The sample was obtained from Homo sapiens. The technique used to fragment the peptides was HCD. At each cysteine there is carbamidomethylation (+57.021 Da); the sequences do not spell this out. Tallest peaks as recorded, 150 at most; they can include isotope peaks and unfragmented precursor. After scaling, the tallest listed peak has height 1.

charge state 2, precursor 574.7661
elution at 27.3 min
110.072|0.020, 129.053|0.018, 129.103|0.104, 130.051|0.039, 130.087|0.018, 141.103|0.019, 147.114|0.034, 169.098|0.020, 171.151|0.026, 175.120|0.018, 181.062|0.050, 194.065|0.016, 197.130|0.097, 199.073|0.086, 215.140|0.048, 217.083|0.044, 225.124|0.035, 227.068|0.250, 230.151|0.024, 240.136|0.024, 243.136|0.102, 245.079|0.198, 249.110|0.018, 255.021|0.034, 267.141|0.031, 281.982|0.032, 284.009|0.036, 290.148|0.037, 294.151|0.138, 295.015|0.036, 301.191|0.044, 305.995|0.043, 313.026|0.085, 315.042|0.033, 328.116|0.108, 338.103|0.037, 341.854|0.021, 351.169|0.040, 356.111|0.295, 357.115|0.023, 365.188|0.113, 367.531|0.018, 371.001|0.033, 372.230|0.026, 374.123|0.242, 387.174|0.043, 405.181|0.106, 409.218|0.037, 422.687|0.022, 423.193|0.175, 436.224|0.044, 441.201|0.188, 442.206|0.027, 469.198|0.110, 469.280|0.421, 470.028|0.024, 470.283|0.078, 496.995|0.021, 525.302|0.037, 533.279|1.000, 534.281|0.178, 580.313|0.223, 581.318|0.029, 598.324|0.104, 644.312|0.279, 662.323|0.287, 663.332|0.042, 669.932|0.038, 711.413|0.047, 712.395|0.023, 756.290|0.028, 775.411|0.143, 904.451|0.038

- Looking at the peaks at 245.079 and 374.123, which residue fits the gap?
  The peaks are 129.044 apart, matching glutamate (E) with residue mass 129.043.

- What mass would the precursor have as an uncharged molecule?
  1147.518 Da, from (m/z − 1.00728) × 2.

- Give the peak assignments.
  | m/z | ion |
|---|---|
| 533.28 | y5 |
| 469.28 | y5-CH4SO |
| 356.11 | b3-H2O |
| 662.32 | y6 |
| 644.31 | y6-H2O |
| 227.07 | b2-H2O |
| 374.12 | b3 |
| 245.08 | b2 |
| 534.28 | y5 M+1 |
| 775.41 | y7 |
| 294.15 | y2 |
| 365.19 | y3 |
| 469.20 | b4-H2O |
| 598.32 | y6-CH4SO |
| 129.10 | y1-H2O |
| 243.14 | int(EI) |
| 470.28 | y5-CH4SO M+1 |
| 215.14 | int(EI-CO) |
| 711.41 | y7-CH4SO |
| 436.22 | y4 |
| 301.19 | y3-CH4SO |
| 217.08 | a2 |
| 387.17 | int(PAAM[Oxidation]) |
| 663.33 | y6 M+1 |
| 904.45 | y8 |
| 225.12 | int(EI-H2O) |
| 147.11 | y1 |
| 267.14 | y5++ |
| 372.23 | y4-CH4SO |
| 240.14 | int(PAA) |
| 230.15 | y2-CH4SO |
| 357.12 | b3-H2O M+1 |
| 169.10 | int(PA) |
| 141.10 | int(PA-CO) |
| 130.09 | y1-NH3 |

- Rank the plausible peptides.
  1. EDEIEPAAM[Oxidation]K (confidence 99%)

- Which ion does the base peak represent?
  You are looking at y5 at m/z 533.279, which corresponds to the last 5 residues (PAAMK), charge 1+.

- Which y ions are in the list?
  y1, y2, y3, y4, y5, y6, y7 and y8.